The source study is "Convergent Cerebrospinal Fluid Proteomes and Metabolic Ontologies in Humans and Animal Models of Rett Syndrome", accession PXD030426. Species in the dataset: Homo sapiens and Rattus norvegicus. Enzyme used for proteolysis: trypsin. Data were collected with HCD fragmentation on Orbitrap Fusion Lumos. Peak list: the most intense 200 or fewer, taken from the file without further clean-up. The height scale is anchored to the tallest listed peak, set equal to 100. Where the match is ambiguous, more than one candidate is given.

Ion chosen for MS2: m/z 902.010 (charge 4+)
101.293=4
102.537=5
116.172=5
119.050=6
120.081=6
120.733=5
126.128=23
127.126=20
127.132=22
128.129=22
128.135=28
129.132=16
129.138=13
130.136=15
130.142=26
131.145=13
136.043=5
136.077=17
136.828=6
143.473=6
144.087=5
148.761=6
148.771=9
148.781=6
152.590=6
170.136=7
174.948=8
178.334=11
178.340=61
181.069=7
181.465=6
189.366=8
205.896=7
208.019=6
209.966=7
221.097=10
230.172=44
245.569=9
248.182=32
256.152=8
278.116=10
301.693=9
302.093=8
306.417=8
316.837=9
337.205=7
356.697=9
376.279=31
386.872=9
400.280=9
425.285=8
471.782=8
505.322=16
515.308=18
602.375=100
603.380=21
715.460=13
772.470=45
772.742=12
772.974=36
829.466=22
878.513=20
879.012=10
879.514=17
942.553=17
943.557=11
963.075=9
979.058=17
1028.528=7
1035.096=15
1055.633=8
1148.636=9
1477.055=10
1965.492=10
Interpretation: [TMT6plex]-AVDQSVLLMK[TMT6plex]PDAELSASSVYNLLPEK[TMT6plex] (0.90)
PTMs: a TMT 6/10/11-plex tag on the N-terminus, a TMT 6/10/11-plex tag on K10 and a TMT 6/10/11-plex tag on K27; Matched intensity: 64%; Bond coverage: 12 of 26; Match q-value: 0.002; Protein's organism: Homo sapiens; Order not shown by the fragments: A1-V2, Q4-V6, M9-K10, P11-D12, A13-L15, S16-L23
Peak annotations:
m/z 126.128: reporter ion
m/z 127.126: reporter ion
m/z 127.132: reporter ion
m/z 128.129: reporter ion
m/z 128.135: reporter ion
m/z 129.132: reporter ion
m/z 129.138: reporter ion
m/z 130.136: reporter ion
m/z 130.142: reporter ion
m/z 131.145: reporter ion
m/z 136.077: imm. Y
m/z 230.172: whole tag
m/z 278.116: internal YN
m/z 301.693: y3^2
m/z 376.279: y1
m/z 400.280: b2
m/z 505.322: y2
m/z 515.308: b3
m/z 602.375: y3
m/z 603.380: y3 isotope
m/z 715.460: y4
m/z 772.470: b10^2
m/z 772.974: b10^2 isotope
m/z 829.466: b6
m/z 878.513: b12^2
m/z 879.012: b12^2 isotope
m/z 879.514: b12^2 2nd isotope
m/z 942.553: b7
m/z 943.557: b7 isotope
m/z 1035.096: b15^2
m/z 1055.633: b8
m/z 1148.636: b18-H2O^2